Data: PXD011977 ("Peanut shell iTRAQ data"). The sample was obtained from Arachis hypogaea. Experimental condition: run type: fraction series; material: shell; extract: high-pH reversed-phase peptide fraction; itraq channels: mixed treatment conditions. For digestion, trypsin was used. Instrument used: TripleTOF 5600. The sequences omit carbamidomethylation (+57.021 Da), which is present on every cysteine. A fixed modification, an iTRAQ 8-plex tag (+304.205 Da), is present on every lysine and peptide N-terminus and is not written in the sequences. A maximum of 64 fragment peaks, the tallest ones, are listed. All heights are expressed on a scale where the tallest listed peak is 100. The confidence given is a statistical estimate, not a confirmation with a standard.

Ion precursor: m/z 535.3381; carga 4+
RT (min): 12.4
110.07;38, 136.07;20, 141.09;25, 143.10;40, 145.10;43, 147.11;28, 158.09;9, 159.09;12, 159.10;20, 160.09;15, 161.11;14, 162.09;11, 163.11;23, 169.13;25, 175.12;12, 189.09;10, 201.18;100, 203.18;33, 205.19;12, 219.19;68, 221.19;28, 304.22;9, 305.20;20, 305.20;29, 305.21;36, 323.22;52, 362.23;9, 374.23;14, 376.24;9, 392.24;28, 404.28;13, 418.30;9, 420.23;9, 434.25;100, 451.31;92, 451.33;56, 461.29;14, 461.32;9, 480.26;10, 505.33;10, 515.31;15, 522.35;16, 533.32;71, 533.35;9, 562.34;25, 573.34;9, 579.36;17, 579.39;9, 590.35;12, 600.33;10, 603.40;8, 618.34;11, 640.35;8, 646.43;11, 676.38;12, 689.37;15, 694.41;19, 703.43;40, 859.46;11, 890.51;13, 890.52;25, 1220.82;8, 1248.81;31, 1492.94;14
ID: EVIGIKPVDQK (confidence 99%)
Modified residues: only the fixed ones
Precursor mass error: -0.3 ppm
Share of listed intensity explained: 33%
Backbone bonds with an ion: 8 of 10
Measured neutral mass: 2137.323 Da
Stretches of unproven order: I5-K6, P7-V8
Fragment assignments: 451.31: y1, 579.39: y2, 694.41: y3, 890.52: y5, 1492.94: y8, 434.25: b1, 533.32: b2, 703.43: b4, 1248.81: b6, 562.34: y2-17, 676.38: y3-18, 515.31: b2-18, 505.33: a2, 1220.82: a6, 305.21: cleaved tag